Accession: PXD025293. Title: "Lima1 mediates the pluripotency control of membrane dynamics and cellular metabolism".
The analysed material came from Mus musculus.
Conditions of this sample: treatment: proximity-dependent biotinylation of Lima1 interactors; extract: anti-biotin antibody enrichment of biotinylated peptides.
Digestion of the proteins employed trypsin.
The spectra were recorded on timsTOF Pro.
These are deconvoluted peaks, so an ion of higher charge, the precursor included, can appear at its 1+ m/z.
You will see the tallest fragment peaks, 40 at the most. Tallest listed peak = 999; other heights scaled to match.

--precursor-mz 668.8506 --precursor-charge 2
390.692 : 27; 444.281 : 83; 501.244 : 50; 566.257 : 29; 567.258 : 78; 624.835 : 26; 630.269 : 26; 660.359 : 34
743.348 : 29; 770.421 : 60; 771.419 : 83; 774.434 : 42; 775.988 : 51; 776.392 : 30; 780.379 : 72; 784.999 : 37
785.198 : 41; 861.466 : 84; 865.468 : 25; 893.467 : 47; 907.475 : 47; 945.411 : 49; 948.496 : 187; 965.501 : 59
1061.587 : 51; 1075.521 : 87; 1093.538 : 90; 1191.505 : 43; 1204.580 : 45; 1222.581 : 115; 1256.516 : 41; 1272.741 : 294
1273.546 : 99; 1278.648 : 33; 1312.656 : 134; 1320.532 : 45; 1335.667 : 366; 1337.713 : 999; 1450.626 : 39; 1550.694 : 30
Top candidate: SSTLSSGSVSLSPK
Confidence: 90%
PTMs: none
Elemental formula: C55H97N15O23
Calculated monoisotopic mass: 1335.6882 Da
Mass error: -1.1 ppm
Intensity explained: 16%
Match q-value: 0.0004
Protein match: T-box transcription factor TBX3 (Tbx3, P70324)
Position in protein: 694-707
Neutral mass: 1335.687 Da
Order not shown by the fragments: S1-T3, G7-S10, L11-S12, P13-K14
Explained peaks: 444.281 y4, 774.434 y8, 861.466 y9, 948.496 y10, 1061.587 y11, 1075.521 b12-H2O, 1093.538 b12